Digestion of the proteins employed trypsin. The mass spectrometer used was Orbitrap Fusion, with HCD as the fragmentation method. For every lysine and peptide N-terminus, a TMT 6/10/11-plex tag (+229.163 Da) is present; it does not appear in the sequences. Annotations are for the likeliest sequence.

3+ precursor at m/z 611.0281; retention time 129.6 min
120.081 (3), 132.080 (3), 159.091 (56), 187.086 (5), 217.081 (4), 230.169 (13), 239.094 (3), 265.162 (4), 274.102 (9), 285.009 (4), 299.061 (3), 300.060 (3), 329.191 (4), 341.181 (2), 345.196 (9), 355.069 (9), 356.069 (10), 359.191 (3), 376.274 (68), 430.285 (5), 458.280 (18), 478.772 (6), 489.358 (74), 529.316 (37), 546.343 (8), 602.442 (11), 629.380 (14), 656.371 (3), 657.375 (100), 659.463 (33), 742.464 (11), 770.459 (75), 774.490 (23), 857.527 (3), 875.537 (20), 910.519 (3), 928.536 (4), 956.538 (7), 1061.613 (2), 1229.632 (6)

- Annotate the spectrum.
  y1 +K at 376.274, y2 +I at 489.358, y3 +L at 602.442, y4 +G at 659.463, y5 +D at 774.490, y6 +T at 875.537, y7 +W at 1061.613, b1 +D at 345.196, b2 +I at 458.280, b3 +A at 529.316, b4 +Q at 657.375, b5 +L at 770.459, b6 +W at 956.538, b9 +TDG at 1229.632, y6-H2O at 857.527, a2 at 430.285, a4 at 629.380, a5 at 742.464, a6 at 928.536, internal TD at 217.081, internal TDG at 274.102, immonium W at 159.091, intact tag at 230.169

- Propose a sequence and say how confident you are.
  DIAQLWTDGLIK (0.99)

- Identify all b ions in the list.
  b1, b2, b3, b4, b5, b6 and b9.

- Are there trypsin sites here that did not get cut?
  Zero missed sites.

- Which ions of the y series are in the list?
  y1, y2, y3, y4, y5, y6 and y7.

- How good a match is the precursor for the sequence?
  Since the calculated m/z is 611.0292, the error works out to -1.8 ppm.